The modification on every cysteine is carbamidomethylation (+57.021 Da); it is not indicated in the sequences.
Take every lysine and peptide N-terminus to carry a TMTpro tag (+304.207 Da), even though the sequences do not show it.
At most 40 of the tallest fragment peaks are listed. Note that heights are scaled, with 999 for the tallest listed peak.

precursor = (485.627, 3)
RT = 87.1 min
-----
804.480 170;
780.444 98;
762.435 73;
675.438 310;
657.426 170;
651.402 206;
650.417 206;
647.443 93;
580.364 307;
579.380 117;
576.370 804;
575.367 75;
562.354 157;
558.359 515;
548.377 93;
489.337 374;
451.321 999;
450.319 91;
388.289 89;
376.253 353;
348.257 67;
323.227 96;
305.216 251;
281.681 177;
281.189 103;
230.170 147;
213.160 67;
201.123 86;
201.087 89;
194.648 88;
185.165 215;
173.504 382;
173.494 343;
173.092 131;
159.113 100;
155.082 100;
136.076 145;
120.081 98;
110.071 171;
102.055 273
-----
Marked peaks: y1 at 451.321, b3 at 576.370, b3-H2O at 558.359, b2 at 489.337, b1 at 376.253, b4 at 675.438, y2 at 580.364, immonium E at 102.055, intact tag at 305.216, y3 at 651.402, y2-H2O 2+ at 281.681, b5 at 804.480, b4-H2O at 657.426, y2-H2O at 562.354, internal-EA-CO at 173.092, y4 at 780.444, a4 at 647.443, a3 at 548.377, internal-EA at 201.087, internal-LS at 201.123, y4-H2O at 762.435, a1 at 348.257
Assignment: ALSVEAEK (prob. 99%)
Monoisotopic mass: 1453.8637 Da
Matched intensity: 69%
Backbone bonds with an ion: 7 of 7
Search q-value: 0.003
From protein: RNA-binding protein Ro60 (RO60, O08848)
Residues: 217-224
Precursor neutral mass: 1453.859 Da
Residues the ladder does not order: none

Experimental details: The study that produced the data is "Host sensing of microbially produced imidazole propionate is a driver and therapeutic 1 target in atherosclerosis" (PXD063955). The biological material was derived from Mus musculus. Digestion enzyme: trypsin. The mass spectrometer used was Orbitrap Fusion, with HCD as the fragmentation method.